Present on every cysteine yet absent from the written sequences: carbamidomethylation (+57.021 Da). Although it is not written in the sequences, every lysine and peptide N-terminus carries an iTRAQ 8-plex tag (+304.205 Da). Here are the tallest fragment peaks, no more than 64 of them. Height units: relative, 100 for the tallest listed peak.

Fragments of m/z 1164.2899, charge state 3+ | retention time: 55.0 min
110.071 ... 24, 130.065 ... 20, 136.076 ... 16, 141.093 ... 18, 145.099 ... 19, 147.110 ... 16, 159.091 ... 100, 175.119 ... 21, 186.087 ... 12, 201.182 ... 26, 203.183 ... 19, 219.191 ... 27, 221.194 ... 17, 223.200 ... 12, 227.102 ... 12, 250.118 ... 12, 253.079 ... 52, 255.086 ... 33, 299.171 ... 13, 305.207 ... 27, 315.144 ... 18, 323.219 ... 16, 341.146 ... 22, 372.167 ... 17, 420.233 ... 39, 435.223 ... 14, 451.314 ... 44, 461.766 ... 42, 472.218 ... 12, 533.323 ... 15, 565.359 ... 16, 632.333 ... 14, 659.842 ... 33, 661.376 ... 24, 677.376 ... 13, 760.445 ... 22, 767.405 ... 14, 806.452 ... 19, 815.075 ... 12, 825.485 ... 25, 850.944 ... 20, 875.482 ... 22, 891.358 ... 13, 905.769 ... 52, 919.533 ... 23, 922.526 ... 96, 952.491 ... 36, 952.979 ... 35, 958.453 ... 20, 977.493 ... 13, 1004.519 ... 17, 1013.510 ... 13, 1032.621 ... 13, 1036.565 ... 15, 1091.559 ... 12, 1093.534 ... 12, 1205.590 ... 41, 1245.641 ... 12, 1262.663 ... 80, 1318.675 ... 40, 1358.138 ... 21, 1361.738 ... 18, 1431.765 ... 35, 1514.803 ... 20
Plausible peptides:
* DIQVDESNILTWQGLIVPENPPYNK (very strong)
Formula: C144[13C]14H248N38[15N]2O48
Calculated monoisotopic mass: 3489.8605 Da
Precursor error: -3.6 ppm
Explained intensity: 54%
Bonds covered: 17 of 24
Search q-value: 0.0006
Measured neutral mass: 3489.848 Da
Assignments: 136.076 = immonium Y; 159.091 = immonium W; 186.087 = int(QG); 227.102 = int(PE); 299.171 = int(QGL); 315.144 = int(WQ); 341.146 = int(PEN); 372.167 = int(WQG); 420.233 = b1+; 451.314 = y1+; 461.766 = y5++; 472.218 = int(NPPY); 533.323 = b2+; 565.359 = y2+; 661.376 = b3+; 760.445 = b4+; 825.485 = y4+; 875.482 = b5+; 922.526 = y5+; 1004.519 = b6+; 1036.565 = y6+; 1091.559 = b7+; 1205.590 = b8+; 1245.641 = y8-NH3+; 1262.663 = y8+; 1318.675 = b9+; 1361.738 = y9+; 1431.765 = b10+; 1514.803 = b11-H2O+

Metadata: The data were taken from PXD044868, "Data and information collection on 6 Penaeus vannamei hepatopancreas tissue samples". Species of origin: Penaeus vannamei. Sample details: material: hepatopancreas; treatment: white spot syndrome virus infection; time: 12 h post infection. Protein digestion was performed with trypsin. Recorded on Q Exactive HF.